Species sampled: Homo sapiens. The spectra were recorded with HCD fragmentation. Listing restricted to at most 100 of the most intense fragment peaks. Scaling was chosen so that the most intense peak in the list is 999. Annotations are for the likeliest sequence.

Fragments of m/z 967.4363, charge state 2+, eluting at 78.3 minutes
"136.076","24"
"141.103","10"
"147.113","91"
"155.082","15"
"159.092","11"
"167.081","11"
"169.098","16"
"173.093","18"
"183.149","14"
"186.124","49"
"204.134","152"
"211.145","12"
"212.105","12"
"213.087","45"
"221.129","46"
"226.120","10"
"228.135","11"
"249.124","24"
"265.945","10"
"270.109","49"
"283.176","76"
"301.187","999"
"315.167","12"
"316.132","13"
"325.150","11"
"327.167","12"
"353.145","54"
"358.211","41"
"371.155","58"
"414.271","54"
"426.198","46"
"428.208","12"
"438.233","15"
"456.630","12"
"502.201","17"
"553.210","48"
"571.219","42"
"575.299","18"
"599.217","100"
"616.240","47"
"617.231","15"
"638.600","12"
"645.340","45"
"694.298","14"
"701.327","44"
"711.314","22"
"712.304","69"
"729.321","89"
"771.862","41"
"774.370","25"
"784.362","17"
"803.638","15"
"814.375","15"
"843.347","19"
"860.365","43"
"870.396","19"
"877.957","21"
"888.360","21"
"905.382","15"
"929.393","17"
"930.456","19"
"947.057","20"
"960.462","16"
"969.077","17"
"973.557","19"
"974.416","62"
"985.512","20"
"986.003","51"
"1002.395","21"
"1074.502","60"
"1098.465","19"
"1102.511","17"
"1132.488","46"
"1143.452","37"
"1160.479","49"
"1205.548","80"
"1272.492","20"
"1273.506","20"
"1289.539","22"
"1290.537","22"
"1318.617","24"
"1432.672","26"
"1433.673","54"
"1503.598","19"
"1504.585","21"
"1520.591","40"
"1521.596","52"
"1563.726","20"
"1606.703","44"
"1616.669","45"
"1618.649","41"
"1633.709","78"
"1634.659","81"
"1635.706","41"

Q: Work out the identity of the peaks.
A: 147.113 (y1), 204.134 (y2), 301.187 (y3), 414.271 (y4), 645.340 (y6), 774.370 (y7), 960.462 (y8), 1074.502 (y9), 1205.548 (y10), 1318.617 (y11), 1432.672 (y12), 1563.726 (y13), 213.087 (b2), 270.109 (b3), 371.155 (b4), 502.201 (b5), 616.240 (b6), 729.321 (b7), 860.365 (b8), 974.416 (b9), 1160.479 (b10), 1289.539 (b11), 1520.591 (b13), 186.124 (y2-H2O), 283.176 (y3-H2O), 353.145 (b4-H2O), 599.217 (b6-NH3), 711.314 (b7-H2O), 712.304 (b7-NH3), 843.347 (b8-NH3), 1143.452 (b10-NH3), 1272.492 (b11-NH3), 1616.669 (b14-NH3), 701.327 (a7), 1132.488 (a10), 155.082 (PG internal), 183.149 (IP-CO internal), 211.145 (IP internal), 228.135 (NL internal), 316.132 (WE internal), 159.092 (Imm-W), 1273.506 (b11-NH3 M+1), 1290.537 (b11 M+1), 1521.596 (b13 M+1)

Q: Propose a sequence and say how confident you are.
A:
#1 PDGTMNLMNWEC[Carbamidomethyl]AIPGK (99%)